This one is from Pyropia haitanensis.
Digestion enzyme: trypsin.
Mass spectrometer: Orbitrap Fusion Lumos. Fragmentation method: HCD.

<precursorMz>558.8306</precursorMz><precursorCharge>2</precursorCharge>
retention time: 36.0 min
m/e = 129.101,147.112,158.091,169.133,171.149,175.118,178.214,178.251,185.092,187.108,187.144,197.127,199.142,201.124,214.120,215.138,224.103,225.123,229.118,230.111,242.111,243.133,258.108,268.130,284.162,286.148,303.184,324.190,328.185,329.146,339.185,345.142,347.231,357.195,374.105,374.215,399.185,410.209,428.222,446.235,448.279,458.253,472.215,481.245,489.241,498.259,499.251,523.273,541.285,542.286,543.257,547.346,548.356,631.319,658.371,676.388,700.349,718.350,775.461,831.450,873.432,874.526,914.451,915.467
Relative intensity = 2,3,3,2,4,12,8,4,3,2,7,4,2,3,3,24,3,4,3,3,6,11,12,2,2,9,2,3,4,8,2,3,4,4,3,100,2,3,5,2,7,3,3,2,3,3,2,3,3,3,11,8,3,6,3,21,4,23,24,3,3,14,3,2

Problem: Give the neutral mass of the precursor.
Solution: Applying (m/z − 1.00728) × 2 yields 1115.647 Da.

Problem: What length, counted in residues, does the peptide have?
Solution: Residues: 10.

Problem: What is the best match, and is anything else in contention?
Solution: ELVVEVTSIK, confident

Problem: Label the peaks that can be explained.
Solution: y1-H2O at 129.101; y1 at 147.112; a2 at 215.138; b2-H2O at 225.123; b2 at 243.133; b3-H2O at 324.190; internal VVE at 328.185; y3 at 347.231; y4 at 448.279; y5 at 547.346; y6-H2O at 658.371; y6 at 676.388; y7 at 775.461; y8 at 874.526

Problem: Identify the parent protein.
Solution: Uncharacterized protein (I4F81_005324, A0ACC3BXW7, Pyropia yezoensis), residues 366 to 375.